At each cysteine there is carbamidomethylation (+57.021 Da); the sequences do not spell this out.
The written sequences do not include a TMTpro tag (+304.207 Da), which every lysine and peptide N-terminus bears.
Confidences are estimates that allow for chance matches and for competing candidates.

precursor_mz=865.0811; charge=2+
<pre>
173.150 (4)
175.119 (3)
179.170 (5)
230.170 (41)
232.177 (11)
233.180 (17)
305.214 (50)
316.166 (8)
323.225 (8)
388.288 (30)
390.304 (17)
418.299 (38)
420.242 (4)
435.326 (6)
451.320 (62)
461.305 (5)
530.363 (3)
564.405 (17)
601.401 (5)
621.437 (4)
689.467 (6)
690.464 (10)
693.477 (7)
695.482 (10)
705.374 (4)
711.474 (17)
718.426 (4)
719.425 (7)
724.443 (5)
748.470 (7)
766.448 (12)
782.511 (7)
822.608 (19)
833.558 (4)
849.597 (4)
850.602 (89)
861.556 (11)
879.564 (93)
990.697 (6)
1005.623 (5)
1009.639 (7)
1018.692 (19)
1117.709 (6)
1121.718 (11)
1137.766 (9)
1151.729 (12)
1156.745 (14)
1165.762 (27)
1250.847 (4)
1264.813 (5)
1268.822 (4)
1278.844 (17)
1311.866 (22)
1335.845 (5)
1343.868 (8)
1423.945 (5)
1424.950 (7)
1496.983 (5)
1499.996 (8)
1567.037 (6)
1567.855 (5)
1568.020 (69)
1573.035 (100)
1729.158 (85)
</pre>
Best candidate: LKPAFIK
Estimated confidence: fairly confident, 90%
Alternative assignments: none found
PTMs: only the fixed ones
Elemental formula: C65[13C]21H144N12[15N]6O17
Precursor error: -0.4 ppm
Explained intensity: 55%
Backbone bonds with an ion: 6 of 6
Residues whose order the peaks leave open: none
Peaks accounted for: 305.21 is tag ion, 316.17 is internal PAF, 390.30 is a1, 418.30 is b1, 451.32 is y1, 564.41 is y2, 601.40 is internal KPA, 711.47 is y3, 748.47 is internal KPAF, 782.51 is y4, 822.61 is a2, 850.60 is b2, 879.56 is y5, 990.70 is a4, 1018.69 is b4, 1137.77 is a5, 1165.76 is b5, 1250.85 is a6, 1278.84 is b6, 1311.87 is y6, 1729.16 is parent

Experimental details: The sample derives from Homo sapiens. The digest was prepared with trypsin. MS instrument: Q Exactive HF-X. Multiply charged fragments may be listed at their singly charged m/z, since the data were charge-deconvoluted.